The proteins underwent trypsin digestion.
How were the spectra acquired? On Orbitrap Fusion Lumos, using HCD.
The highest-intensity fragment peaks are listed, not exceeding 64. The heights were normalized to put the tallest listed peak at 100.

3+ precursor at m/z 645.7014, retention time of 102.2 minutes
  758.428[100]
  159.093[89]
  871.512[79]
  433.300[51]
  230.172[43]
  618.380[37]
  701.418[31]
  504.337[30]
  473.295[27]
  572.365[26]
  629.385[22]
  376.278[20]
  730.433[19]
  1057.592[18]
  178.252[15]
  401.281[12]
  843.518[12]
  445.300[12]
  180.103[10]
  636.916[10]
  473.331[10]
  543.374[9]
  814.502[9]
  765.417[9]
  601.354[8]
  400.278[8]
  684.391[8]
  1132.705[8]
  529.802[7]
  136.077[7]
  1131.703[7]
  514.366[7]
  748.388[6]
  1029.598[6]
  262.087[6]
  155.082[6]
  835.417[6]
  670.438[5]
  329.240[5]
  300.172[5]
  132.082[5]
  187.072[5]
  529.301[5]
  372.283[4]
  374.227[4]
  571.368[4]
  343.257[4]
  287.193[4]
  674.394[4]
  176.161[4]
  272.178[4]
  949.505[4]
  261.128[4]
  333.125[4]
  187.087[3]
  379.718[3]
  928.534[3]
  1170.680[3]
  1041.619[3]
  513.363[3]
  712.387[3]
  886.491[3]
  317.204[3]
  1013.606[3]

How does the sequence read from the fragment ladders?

With m/z 645.7014 and charge 3+, the precursor has a neutral mass of 1934.082 Da.

y ladder (C-terminus first), start = water + proton (19.018):
y1 376.278: +357.260 = K(+229.16)
y2 433.300: +57.022 = G
y3 504.337: +71.037 = A
y4 618.380: +114.043 = N
y5 765.417: +147.037 = M(+15.99)
The whole peptide (MH+) lies 1169.67 above the last y ion, matching an unresolved gap

With a proton (1.007) as the starting point, the b ladder from the N-terminus reads:
b1 317.204: +316.197 = S with the terminal +229.16
b2 374.227: +57.023 = G
b3 473.295: +99.068 = V
b4 572.365: +99.070 = V
b5 629.385: +57.020 = G
b6 758.428: +129.043 = E
b7 871.512: +113.084 = L/I
b8 1057.592: +186.080 = W
b9 1170.680: +113.088 = L/I

Calculated mass 1934.070 Da; matched peptide (tmt)-SGVVGELWLM(ox)NAGK(tmt). Note that the steps do not separate L from I.

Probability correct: 0.99
Peak annotations:
mz,ion
159.09,imm(W)
187.07,int(GE)
230.17,cleaved tag
261.13,int(LM(ox))
262.09,int(M(ox)N)
272.18,int(LW-28)
300.17,int(LW)
317.20,b1
333.13,int(M(ox)NA)
374.23,b2
376.28,y1
433.30,y2
445.30,a3
473.30,b3
504.34,y3
572.37,b4
601.35,y4-17
618.38,y4
629.39,b5
701.42,y5-64
730.43,a6
748.39,y5-17
758.43,b6
765.42,y5
814.50,y6-64
843.52,a7
871.51,b7
1029.60,a8
1057.59,b8
1170.68,b9